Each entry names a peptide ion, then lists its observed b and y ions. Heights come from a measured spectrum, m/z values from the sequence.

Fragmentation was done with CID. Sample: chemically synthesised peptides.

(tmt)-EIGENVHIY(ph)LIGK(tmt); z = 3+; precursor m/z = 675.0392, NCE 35
273.694 1 y3(2+)
330.236 1 y4(2+)
359.213 8 b1
376.276 26 y1
433.297 100 y2
472.297 7 b2
504.769 82 b7(2+)
508.293 16 y6(2+)
529.318 5 b3
546.381 59 y3
561.311 25 b8(2+)
576.823 60 y7(2+)
626.357 9 y8(2+)
658.361 18 b4
659.465 61 y4
683.378 81 y9(2+)
739.368 100 b10(2+)
747.900 2 y10(2+)
772.404 34 b5
776.410 4 y11(2+)
795.910 34 b11(2+)
824.421 14 b12(2+)
832.952 7 y12(2+)
871.472 95 b6
902.495 73 y5
1008.531 23 b7
1015.579 33 y6
1121.615 1 b8
1152.638 2 y7

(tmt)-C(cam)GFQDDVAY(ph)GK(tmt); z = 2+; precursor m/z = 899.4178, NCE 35
376.276 15 y1
390.201 12 b1
433.297 18 y2
447.222 7 b2
594.291 15 b3
676.327 12 y3
704.821 2 y10(2+)
722.349 20 b4
747.364 30 y4
837.376 100 b5
846.432 78 y5
952.403 89 b6
961.459 74 y6
1051.472 24 b7
1076.486 20 y7
1122.509 17 b8
1351.613 5 y9
1365.538 9 b9
1408.635 18 y10
1422.560 5 b10

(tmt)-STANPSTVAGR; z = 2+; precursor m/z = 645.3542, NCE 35
232.140 2 y2
303.178 6 y3
317.202 17 b1
344.193 1 y7(2+)
402.246 7 y4
418.250 29 b2
487.257 2 y10(2+)
489.287 25 b3
503.294 7 y5
590.326 7 y6
603.330 100 b4
687.378 66 y7
700.383 2 b5
787.415 12 b6
801.421 33 y8
872.458 34 y9
888.462 18 b7
973.506 43 y10
987.531 18 b8
1058.568 14 b9
1115.589 25 b10

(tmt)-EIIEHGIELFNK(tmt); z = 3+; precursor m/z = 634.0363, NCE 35
376.276 10 y1
426.245 15 b5(2+)
454.756 41 b6(2+)
472.297 1 b2
490.319 28 y2
511.298 24 b7(2+)
575.819 100 b8(2+)
585.381 3 b3
593.843 4 y8(2+)
705.895 20 b10(2+)
714.424 12 b4
750.471 18 y4
762.917 11 b11(2+)
851.482 9 b5
879.514 19 y5
908.504 2 b6
992.598 3 y6
1049.619 5 y7

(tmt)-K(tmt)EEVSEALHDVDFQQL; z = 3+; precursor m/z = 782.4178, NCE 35
260.160 3 y2
423.260 3 b3(2+)
580.832 6 b6(2+)
616.350 18 b7(2+)
672.892 26 b8(2+)
716.471 6 b2
741.422 21 b9(2+)
750.870 6 y13(2+)
798.935 44 b10(2+)
848.470 26 b11(2+)
905.983 76 b12(2+)
979.517 56 b13(2+)
1001.469 3 y8
1043.547 100 b14(2+)
1107.576 6 b15(2+)
1344.777 3 b8

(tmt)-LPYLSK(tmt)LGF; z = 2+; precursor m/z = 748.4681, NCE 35
343.254 34 b1
577.345 6 y8(2+)
580.876 12 b6(2+)
603.370 3 b3
637.418 17 b7(2+)
665.929 8 b8(2+)
693.450 4 y4
716.454 6 b4
780.482 11 y5
803.486 2 b5
893.566 6 y6
1056.629 3 y7
1153.682 100 y8

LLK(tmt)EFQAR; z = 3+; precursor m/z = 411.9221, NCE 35
175.119 3 y1
227.175 13 b2
246.156 3 y2
261.145 1 y4(2+)
292.720 16 b3(2+)
325.666 3 y5(2+)
357.242 12 b4(2+)
374.215 20 y3
430.776 7 b5(2+)
494.805 2 b6(2+)
504.295 100 y6(2+)
521.283 14 y4
530.324 2 b7(2+)
560.837 9 y7(2+)
584.433 3 b3
650.326 11 y5

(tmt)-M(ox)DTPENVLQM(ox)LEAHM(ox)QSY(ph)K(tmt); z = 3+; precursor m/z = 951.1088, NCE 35
353.672 1 y3(2+)
376.276 44 y1
377.206 13 b1
417.702 1 y4(2+)
491.219 7 y5(2+)
492.233 39 b2
559.749 24 y6(2+)
593.280 18 b3
595.267 45 y7(2+)
619.305 17 y2
659.789 9 y8(2+)
690.333 17 b4
706.337 40 y3
716.331 13 y9(2+)
789.848 18 y10(2+)
819.376 31 b5
834.396 12 y4
853.878 16 y11(2+)
910.420 48 y12(2+)
933.419 100 b6
935.947 79 b14(2+)
959.954 6 y13(2+)
981.431 40 y5
1009.465 33 b15(2+)
1016.975 13 y14(2+)
1032.487 25 b7
1073.495 19 b16(2+)
1081.497 19 y15(2+)
1117.010 16 b17(2+)
1118.490 24 y6
1130.023 14 y16(2+)
1145.571 29 b8
1180.547 73 y17(2+)
1189.527 28 y7
1238.060 2 y18(2+)
1238.525 31 b18(2+)
1273.630 29 b9
1318.570 8 y8
1420.665 4 b10
1431.654 8 y9
1533.749 5 b11
1578.689 4 y10
1662.792 16 b12
1733.829 10 b13

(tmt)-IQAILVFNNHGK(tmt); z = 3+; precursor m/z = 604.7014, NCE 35
285.682 22 y3(2+)
342.703 6 y4(2+)
343.254 10 b1
376.276 22 y1
399.725 8 y5(2+)
433.297 100 y2
471.313 6 b2
473.259 15 y6(2+)
522.793 6 y7(2+)
542.350 20 b3
570.356 37 y3
579.335 5 y8(2+)
635.877 2 y9(2+)
655.434 40 b4
671.396 4 y10(2+)
684.399 16 y4
690.404 29 b10(2+)
718.914 10 b11(2+)
735.425 7 y11(2+)
768.518 58 b5
798.442 18 y5
867.586 53 b6
945.510 11 y6
1014.655 12 b7
1044.579 3 y7
1128.698 8 b8
1157.663 1 y8
1242.741 10 b9

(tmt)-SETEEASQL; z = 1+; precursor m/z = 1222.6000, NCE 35
418.230 2 y4
446.245 13 b2
547.292 10 b3
676.335 41 b4
777.362 18 y7
805.378 100 b5
876.415 95 b6
963.447 69 b7
1091.505 88 b8

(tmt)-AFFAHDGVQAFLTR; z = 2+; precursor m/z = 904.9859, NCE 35
301.207 19 b1
389.251 3 y3
448.276 29 b2
488.248 7 b7(2+)
503.769 2 y9(2+)
536.319 6 y4
537.782 6 b8(2+)
572.299 4 y10(2+)
595.344 44 b3
601.811 46 b9(2+)
607.356 9 y5
637.330 29 b10(2+)
666.381 39 b4
681.352 3 y12(2+)
710.864 15 b11(2+)
735.415 11 y6
754.886 11 y13(2+)
767.406 5 b12(2+)
803.440 17 b5
817.930 4 b13(2+)
834.483 5 y7
891.505 100 y8
918.467 82 b6
975.489 4 b7
1006.532 31 y9
1074.557 12 b8
1143.591 46 y10
1202.616 10 b9
1214.628 31 y11
1273.653 6 b10
1361.696 26 y12
1420.721 4 b11
1508.765 18 y13
1533.805 4 b12
1634.853 5 b13

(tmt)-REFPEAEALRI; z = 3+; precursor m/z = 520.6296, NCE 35
193.639 8 b1(2+)
201.147 3 y3(2+)
258.161 53 b2(2+)
288.203 5 y2
331.695 45 b3(2+)
336.706 2 y6(2+)
380.221 13 b4(2+)
386.271 5 b1
401.287 13 y3
444.742 92 b5(2+)
449.753 18 y8(2+)
472.324 68 y4
480.261 34 b6(2+)
544.782 100 b7(2+)
580.301 79 b8(2+)
601.367 47 y5
636.843 53 b9(2+)
662.382 8 b3
672.404 82 y6
759.435 3 b4
801.446 16 y7
888.478 3 b5
898.499 29 y8
959.515 2 b6
1045.568 11 y9
1159.594 5 b8

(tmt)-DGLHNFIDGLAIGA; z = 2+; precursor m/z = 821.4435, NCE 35
513.782 3 b7(2+)
571.296 7 b8(2+)
599.806 17 b9(2+)
652.362 2 b4
656.348 31 b10(2+)
691.867 100 b11(2+)
748.409 21 b12(2+)
766.405 2 b5
776.920 12 b13(2+)
913.473 2 b6
1026.557 4 b7
1141.584 5 b8
1311.689 2 b10